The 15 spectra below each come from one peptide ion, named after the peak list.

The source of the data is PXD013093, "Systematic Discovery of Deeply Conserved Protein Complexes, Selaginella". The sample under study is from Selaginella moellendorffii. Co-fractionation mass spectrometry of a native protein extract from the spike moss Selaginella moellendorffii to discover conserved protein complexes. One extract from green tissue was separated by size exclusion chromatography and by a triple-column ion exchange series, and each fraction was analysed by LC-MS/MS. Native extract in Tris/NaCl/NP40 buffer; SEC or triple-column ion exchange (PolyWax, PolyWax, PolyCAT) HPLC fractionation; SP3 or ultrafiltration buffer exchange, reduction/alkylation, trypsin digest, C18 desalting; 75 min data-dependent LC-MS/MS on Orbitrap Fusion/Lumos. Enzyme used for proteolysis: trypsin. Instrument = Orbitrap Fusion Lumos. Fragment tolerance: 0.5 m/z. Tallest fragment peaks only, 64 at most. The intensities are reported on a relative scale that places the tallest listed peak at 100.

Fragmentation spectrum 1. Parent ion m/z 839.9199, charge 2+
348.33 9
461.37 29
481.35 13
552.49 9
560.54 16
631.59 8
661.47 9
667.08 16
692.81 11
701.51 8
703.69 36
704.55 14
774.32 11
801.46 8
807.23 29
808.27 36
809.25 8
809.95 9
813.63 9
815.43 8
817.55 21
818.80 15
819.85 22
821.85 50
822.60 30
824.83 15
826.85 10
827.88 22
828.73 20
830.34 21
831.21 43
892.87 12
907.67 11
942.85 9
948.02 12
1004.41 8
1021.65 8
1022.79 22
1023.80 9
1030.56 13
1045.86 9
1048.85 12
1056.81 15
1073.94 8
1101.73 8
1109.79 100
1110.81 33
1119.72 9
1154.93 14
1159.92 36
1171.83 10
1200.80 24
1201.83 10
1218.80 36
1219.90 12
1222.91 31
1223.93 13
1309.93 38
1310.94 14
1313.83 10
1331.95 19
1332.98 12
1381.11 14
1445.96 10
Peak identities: 348.33 y3, 461.37 y4, 552.49 b7-H2O, 560.54 y5, 631.59 y6, 831.21 precursor-H2O++, 907.67 y8, 1022.79 y9, 1023.80 y9 isotope, 1030.56 b11-H2O, 1048.85 b11, 1101.73 b12-H2O, 1109.79 y10, 1110.81 y10 isotope, 1119.72 b12, 1200.80 b13-H2O, 1201.83 b13-H2O isotope, 1218.80 b13, 1219.90 b13 isotope, 1222.91 y11, 1223.93 y11 isotope, 1309.93 y12, 1310.94 y12 isotope, 1313.83 b14-H2O, 1331.95 b14, 1332.98 b14 isotope, 1381.11 y13, 1445.96 b15
Best candidate: LGGAASLSDM[Oxidation]EAVLNSK (confident)
Precursor mass error: +0.5 ppm; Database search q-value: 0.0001; Precursor neutral mass: 1677.825 Da

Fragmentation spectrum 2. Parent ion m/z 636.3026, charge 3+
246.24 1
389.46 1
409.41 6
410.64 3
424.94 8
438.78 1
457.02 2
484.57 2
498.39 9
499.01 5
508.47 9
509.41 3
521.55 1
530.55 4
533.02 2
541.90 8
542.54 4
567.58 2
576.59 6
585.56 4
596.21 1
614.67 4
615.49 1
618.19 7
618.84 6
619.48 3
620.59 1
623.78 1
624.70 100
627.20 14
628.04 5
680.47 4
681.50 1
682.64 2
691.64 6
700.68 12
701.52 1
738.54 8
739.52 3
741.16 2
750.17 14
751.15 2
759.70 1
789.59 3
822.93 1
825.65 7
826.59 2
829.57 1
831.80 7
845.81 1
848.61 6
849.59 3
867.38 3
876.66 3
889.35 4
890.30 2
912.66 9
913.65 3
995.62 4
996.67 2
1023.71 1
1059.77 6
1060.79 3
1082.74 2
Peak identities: 409.41 y3, 424.94 b8++, 498.39 b9++, 508.47 y4, 509.41 y4 isotope, 530.55 y9++, 541.90 b10++, 585.56 b11++, 614.67 y11++, 619.48 y5-H2O, 627.20 b12-H2O++, 680.47 b6, 681.50 b6 isotope, 700.68 b13++, 738.54 y6, 739.52 y6 isotope, 750.17 b14++, 825.65 y7, 826.59 y7 isotope, 831.80 b15++, 848.61 b8, 849.59 b8 isotope, 912.66 y8, 913.65 y8 isotope, 995.62 b9, 996.67 b9 isotope, 1059.77 y9, 1060.79 y9 isotope
Best candidate: VADHEQPAFSSTEVYAR (confident)
Precursor mass error: +0.1 ppm; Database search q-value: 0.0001; Precursor neutral mass: 1905.886 Da

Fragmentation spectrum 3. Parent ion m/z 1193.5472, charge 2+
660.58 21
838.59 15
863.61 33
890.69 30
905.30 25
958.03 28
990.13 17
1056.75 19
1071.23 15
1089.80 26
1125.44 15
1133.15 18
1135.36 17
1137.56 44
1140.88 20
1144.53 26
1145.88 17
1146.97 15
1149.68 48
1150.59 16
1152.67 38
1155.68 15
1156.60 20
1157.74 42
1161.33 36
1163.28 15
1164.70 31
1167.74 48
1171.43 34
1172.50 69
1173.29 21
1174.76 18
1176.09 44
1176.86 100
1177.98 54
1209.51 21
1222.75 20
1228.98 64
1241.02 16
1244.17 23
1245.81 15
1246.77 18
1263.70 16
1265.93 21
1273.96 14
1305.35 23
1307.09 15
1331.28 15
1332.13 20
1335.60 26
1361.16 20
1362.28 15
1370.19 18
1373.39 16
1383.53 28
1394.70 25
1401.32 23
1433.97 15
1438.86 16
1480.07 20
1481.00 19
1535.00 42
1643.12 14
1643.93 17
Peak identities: 660.58 y6, 1089.80 y10, 1176.86 y11, 1177.98 y11 isotope, 1245.81 y12-H2O, 1246.77 y12-NH3, 1263.70 y12, 1394.70 b12-NH3, 1480.07 y14, 1481.00 y14 isotope, 1643.12 y15, 1643.93 y15 isotope
Best candidate: QYESHVYSESSNVTDAIVDSR (fairly confident)
Precursor mass error: +3.3 ppm; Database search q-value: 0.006; Precursor neutral mass: 2385.080 Da

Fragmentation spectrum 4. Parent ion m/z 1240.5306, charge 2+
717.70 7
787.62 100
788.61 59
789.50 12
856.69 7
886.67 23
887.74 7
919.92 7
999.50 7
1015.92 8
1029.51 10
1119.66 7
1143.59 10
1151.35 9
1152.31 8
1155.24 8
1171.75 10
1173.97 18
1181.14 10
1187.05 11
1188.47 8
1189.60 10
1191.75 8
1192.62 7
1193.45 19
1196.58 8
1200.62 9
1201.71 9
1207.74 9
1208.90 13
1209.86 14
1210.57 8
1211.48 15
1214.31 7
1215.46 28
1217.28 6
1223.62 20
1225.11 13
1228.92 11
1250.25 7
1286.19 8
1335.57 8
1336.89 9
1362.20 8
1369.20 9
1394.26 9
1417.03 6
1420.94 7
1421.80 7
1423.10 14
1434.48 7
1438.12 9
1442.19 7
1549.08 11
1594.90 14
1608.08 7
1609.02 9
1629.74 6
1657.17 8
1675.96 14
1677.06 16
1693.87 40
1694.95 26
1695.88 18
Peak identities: 787.62 y7, 788.61 y7 isotope, 886.67 y8, 887.74 y8 isotope, 1119.66 y19++, 1189.60 b10, 1420.94 y12, 1421.80 y12 isotope, 1594.90 b13, 1693.87 b14, 1694.95 b14 isotope
Best candidate: ELDEEEEGEEFEEVPEGDITR (fairly confident)
Precursor mass error: +2.8 ppm; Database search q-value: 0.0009; Precursor neutral mass: 2479.047 Da

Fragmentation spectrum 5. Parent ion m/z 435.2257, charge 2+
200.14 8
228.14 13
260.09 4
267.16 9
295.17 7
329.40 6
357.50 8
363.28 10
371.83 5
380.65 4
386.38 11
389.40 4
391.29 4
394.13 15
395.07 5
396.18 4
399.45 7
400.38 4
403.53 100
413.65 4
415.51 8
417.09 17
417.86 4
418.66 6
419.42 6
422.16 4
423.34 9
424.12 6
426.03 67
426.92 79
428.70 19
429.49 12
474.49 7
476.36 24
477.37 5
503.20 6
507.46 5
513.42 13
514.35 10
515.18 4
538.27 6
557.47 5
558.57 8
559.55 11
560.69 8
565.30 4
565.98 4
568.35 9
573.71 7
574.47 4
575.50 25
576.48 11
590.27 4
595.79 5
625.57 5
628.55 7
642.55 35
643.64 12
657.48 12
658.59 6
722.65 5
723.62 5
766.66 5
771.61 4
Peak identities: 267.16 a2, 295.17 b2, 363.28 y3, 394.13 b3, 395.07 b3 isotope, 426.03 precursor-H2O++, 476.36 y4, 477.37 y4 isotope, 507.46 b4, 557.47 y5-H2O, 575.50 y5, 576.48 y5 isotope
Best candidate: M[Oxidation]FVLSEK (confident)
Precursor mass error: +0.5 ppm; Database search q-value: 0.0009; From protein: ZF-HD dimerization-type domain-containing protein (SELMODRAFT_49899, D8S3H4); Organism: Selaginella moellendorffii; Precursor neutral mass: 868.437 Da

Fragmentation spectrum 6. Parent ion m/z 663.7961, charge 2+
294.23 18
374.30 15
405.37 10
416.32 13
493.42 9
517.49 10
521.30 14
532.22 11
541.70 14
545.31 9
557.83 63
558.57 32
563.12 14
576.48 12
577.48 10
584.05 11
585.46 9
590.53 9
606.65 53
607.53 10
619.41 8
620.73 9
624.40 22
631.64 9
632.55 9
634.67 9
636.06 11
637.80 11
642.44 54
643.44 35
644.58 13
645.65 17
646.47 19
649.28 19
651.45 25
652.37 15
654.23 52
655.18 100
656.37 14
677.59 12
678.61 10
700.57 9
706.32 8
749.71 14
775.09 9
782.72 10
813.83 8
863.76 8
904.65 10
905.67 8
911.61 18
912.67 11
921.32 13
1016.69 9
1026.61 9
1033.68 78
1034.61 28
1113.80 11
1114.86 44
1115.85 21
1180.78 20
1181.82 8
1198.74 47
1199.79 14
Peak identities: 294.23 y2, 405.37 y3-H2O, 416.32 b4, 545.31 b5, 642.44 b6-H2O, 655.18 precursor-H2O++, 782.72 y6, 904.65 b8, 911.61 y7, 912.67 y7 isotope, 1016.69 b9-NH3, 1026.61 y8, 1033.68 b9, 1034.61 b9 isotope, 1180.78 b10, 1181.82 b10 isotope, 1198.74 y10, 1199.79 y10 isotope
Best candidate: KGDDEDPFEFK (confident)
Precursor mass error: +0.1 ppm; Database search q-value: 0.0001; Precursor neutral mass: 1325.578 Da

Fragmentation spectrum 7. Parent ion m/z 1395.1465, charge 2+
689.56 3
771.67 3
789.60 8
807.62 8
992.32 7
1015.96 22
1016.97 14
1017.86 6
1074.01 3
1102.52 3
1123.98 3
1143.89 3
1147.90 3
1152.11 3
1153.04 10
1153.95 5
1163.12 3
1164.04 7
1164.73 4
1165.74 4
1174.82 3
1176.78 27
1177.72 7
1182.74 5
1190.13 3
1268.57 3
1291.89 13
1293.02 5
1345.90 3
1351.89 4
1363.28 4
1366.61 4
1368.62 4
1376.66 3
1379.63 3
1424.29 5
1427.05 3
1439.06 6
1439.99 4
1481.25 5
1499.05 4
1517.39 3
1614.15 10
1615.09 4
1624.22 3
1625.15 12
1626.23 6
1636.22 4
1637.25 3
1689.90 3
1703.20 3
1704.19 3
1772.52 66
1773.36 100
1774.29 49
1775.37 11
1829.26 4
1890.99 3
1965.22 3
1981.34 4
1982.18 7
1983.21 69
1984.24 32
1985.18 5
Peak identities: 689.56 y7, 789.60 b8-H2O, 807.62 b8, 992.32 y18++, 1147.90 b12-H2O, 1176.78 y11, 1177.72 y11 isotope, 1291.89 y12, 1293.02 y12 isotope, 1351.89 b13, 1439.06 y13, 1439.99 y13 isotope, 1499.05 b14, 1614.15 b15, 1615.09 b15 isotope, 1625.15 y14, 1626.23 y14 isotope, 1965.22 y18-H2O, 1983.21 y18, 1984.24 y18 isotope
Best candidate: LTGTDVGYPGGFWFDPFGWGTASPEK (fairly confident)
Precursor mass error: -0.9 ppm; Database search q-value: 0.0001; Precursor neutral mass: 2788.278 Da

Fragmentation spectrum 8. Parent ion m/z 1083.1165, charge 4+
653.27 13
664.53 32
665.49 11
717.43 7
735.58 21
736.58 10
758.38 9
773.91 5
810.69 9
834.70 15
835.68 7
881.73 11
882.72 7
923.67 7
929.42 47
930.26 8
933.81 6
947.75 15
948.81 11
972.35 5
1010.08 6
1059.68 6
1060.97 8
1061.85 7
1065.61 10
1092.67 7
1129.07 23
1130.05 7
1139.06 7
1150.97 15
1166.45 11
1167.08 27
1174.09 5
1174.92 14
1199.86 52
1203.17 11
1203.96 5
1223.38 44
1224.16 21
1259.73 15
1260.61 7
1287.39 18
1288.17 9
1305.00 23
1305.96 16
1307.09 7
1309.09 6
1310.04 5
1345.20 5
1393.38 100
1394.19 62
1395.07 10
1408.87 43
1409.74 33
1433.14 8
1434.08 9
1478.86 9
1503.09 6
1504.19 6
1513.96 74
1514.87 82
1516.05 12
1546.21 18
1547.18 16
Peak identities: 653.27 y11++ or b12++, 664.53 y5, 665.49 y5 isotope, 735.58 y6, 736.58 y6 isotope, 758.38 y13++, 810.69 b7, 834.70 y7, 835.68 y7 isotope, 881.73 b8, 882.72 b8 isotope, 947.75 y8, 948.81 y8 isotope, 1060.97 y9, 1061.85 y9 isotope, 1139.06 y20++, 1305.00 b12 or y11, 1309.09 y23++, 1433.14 b14, 1434.08 b14 isotope, 1546.21 b15, 1547.18 b15 isotope
Best candidate: LWTAPQIAPVLNAGLPAVIQEPLLHTAPIPFIIVAPEYQK (fairly confident)
Precursor mass error: +0.7 ppm; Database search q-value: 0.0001; Precursor neutral mass: 4328.437 Da

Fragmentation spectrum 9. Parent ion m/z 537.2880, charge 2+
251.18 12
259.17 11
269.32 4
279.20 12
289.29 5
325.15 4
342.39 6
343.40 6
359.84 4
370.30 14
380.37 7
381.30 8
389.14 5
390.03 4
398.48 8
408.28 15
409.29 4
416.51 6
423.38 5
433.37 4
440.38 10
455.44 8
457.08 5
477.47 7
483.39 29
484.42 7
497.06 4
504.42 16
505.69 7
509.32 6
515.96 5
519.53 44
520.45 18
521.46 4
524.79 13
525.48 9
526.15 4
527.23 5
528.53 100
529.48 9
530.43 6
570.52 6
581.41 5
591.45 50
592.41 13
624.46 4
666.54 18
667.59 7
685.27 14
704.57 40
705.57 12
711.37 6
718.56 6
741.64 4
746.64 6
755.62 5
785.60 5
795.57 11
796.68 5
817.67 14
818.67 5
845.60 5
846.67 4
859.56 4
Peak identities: 289.29 y3, 342.39 a5, 370.30 b5, 455.44 a6, 483.39 b6, 484.42 b6 isotope, 504.42 y5, 528.53 precursor-H2O++, 570.52 b7, 591.45 y6, 592.41 y6 isotope, 704.57 y7, 705.57 y7 isotope, 785.60 b9, 817.67 y8, 818.67 y8 isotope
Best candidate: AGGALLSSQGGR (fairly confident)
Precursor mass error: -1.0 ppm; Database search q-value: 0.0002; Precursor neutral mass: 1072.561 Da

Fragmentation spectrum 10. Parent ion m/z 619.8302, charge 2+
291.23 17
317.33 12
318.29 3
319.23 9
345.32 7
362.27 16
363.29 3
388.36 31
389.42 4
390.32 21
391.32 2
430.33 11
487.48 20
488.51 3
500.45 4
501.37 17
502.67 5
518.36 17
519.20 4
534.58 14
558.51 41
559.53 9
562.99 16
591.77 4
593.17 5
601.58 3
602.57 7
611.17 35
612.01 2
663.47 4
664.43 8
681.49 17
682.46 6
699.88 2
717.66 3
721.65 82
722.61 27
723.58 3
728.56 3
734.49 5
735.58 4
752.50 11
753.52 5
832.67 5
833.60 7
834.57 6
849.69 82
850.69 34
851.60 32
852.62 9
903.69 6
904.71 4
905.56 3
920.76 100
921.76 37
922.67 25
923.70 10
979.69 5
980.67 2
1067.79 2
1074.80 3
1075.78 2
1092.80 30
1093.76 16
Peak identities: 291.23 a4, 317.33 y3, 319.23 b4, 362.27 a5, 388.36 y4, 389.42 y4 isotope, 390.32 b5, 391.32 b5 isotope, 487.48 y5, 488.51 y5 isotope, 500.45 b6-H2O, 501.37 b6-NH3, 518.36 b6, 519.20 b6 isotope, 534.58 y10++, 558.51 y6, 559.53 y6 isotope, 562.99 y11++, 611.17 precursor-H2O++, 663.47 b7-H2O, 664.43 b7-NH3, 681.49 b7, 682.46 b7 isotope, 721.65 y7, 722.61 y7 isotope, 734.49 b8-H2O, 752.50 b8, 753.52 b8 isotope, 832.67 y8-NH3, 833.60 b9-H2O, 849.69 y8, 850.69 y8 isotope, 903.69 y9-NH3, 920.76 y9, 921.76 y9 isotope, 979.69 b11, 980.67 b11 isotope, 1067.79 y10, 1074.80 b12-H2O, 1092.80 b12, 1093.76 b12 isotope
Best candidate: GGGFAQYAVAGIK (confident)
Precursor mass error: +0.3 ppm; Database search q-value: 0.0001; Precursor neutral mass: 1237.646 Da

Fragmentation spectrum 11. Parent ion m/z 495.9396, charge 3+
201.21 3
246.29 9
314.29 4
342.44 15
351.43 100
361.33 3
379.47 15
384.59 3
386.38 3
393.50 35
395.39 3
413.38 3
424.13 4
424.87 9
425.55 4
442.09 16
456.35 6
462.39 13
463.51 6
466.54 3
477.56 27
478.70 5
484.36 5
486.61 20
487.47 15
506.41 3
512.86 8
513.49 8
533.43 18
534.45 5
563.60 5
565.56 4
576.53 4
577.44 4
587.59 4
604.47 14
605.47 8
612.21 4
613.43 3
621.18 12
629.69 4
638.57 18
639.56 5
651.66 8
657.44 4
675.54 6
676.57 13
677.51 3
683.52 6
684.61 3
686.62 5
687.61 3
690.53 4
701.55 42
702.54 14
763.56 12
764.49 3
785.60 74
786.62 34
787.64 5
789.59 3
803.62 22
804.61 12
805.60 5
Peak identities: 246.29 y2, 342.44 y7-H2O++, 351.43 y7++, 361.33 y3, 393.50 b7++, 424.87 y8++, 442.09 b8++, 462.39 y4, 463.51 y4 isotope, 477.56 b9++, 512.86 b10++, 533.43 y5, 534.45 y5 isotope, 563.60 b11++, 604.47 y6, 621.18 b12++, 638.57 b6, 639.56 b6 isotope, 651.66 y12++, 701.55 y7, 702.54 y7 isotope, 785.60 b7, 786.62 b7 isotope
Best candidate: LAKPEVFPAATDAR (confident)
Precursor mass error: -1.2 ppm; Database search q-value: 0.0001; From protein: N-acyl-aliphatic-L-amino acid amidohydrolase (SELMODRAFT_406809, D8R304); Organism: Selaginella moellendorffii; Precursor neutral mass: 1484.797 Da

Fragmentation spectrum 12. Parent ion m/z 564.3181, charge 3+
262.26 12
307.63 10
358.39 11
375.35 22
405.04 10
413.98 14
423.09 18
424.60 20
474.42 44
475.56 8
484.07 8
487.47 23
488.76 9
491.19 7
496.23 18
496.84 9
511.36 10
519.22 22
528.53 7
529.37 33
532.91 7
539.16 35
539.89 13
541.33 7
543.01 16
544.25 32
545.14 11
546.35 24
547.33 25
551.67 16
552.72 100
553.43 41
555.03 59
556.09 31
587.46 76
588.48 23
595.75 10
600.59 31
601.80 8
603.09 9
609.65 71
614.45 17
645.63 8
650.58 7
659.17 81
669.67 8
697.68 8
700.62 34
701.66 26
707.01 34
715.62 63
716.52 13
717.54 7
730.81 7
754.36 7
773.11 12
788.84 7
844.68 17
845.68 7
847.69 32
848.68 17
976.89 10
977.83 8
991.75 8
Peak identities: 262.26 y2, 358.39 b6++ or y3-NH3, 375.35 y3, 413.98 b7-H2O++, 423.09 b7++, 424.60 y7++, 474.42 y4, 475.56 y4 isotope, 487.47 b8-H2O++, 496.23 b8++, 552.72 b9++, 587.46 y5, 588.48 y5 isotope, 600.59 b10-H2O++, 609.65 b10++, 614.45 b5, 659.17 b11++, 700.62 y6, 715.62 b12++ or b6, 773.11 b13++, 844.68 b7, 845.68 b7 isotope, 847.69 y7, 848.68 y7 isotope, 991.75 b8
Best candidate: TRNELTEFLLVLDK (confident)
Precursor mass error: +1.4 ppm; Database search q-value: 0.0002; Precursor neutral mass: 1689.932 Da

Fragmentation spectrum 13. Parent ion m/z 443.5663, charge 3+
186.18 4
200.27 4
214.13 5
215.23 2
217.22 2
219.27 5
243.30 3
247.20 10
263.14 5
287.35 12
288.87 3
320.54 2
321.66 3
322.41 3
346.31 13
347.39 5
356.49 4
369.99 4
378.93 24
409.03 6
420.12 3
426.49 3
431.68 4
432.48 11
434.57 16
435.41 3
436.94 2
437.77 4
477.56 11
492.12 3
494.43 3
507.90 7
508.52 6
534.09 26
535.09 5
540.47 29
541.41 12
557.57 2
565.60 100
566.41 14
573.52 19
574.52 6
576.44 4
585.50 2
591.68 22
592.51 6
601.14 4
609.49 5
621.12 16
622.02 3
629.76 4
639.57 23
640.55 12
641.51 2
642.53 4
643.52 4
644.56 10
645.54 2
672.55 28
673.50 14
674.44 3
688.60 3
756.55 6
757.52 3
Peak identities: 263.14 b2, 287.35 y5++, 378.93 b6++, 477.56 y8++, 534.09 y9++, 573.52 y5, 574.52 y5 isotope, 591.68 y10++ or b10++
Best candidate: FDLHKDPELSK (confident)
Precursor mass error: -0.1 ppm; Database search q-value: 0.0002; Precursor neutral mass: 1327.677 Da

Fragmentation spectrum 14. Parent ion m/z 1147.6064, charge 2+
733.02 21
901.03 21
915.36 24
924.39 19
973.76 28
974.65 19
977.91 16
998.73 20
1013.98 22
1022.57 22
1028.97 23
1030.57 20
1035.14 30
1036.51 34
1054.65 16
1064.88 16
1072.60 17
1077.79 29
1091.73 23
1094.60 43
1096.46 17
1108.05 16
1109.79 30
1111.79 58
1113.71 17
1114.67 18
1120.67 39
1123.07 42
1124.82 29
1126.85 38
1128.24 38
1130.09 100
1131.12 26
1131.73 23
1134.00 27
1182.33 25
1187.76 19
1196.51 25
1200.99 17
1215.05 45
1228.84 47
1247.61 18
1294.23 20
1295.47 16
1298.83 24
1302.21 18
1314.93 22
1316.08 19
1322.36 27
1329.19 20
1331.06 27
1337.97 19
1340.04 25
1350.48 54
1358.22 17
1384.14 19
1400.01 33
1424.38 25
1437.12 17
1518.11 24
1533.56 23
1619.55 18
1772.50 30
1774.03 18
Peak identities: 1054.65 y9-H2O, 1072.60 y9, 1094.60 b9
Best candidate: LNSIYYILNQVDVLEDNIR (fairly confident)
Precursor mass error: +1.2 ppm; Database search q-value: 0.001; Precursor neutral mass: 2293.198 Da

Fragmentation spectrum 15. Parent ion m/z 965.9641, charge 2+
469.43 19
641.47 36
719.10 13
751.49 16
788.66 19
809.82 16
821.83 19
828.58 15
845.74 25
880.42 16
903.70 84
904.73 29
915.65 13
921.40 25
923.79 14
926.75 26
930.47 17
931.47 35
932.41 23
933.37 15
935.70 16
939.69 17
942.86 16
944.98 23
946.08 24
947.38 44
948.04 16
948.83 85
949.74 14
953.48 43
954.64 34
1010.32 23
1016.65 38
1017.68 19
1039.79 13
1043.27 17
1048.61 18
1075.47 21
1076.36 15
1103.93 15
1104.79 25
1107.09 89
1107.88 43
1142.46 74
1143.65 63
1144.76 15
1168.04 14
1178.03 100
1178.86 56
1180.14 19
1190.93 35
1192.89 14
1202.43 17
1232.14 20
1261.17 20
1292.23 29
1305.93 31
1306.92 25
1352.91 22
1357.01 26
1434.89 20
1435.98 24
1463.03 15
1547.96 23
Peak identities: 469.43 y3, 641.47 y5, 788.66 y6, 828.58 b9, 845.74 y15++, 903.70 y7, 904.73 y7 isotope, 915.65 b10, 1016.65 y8, 1017.68 y8 isotope, 1103.93 y9, 1190.93 y10, 1305.93 y11, 1306.92 y11 isotope, 1434.89 y12, 1463.03 b15, 1547.96 y13
Best candidate: GIAAAIEDSSIDFGDFFR (confident)
Precursor mass error: +1.4 ppm; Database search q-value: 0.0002; From protein: CpSecY (SELMODRAFT_187415, D8TCM7); Organism: Selaginella moellendorffii; Precursor neutral mass: 1929.914 Da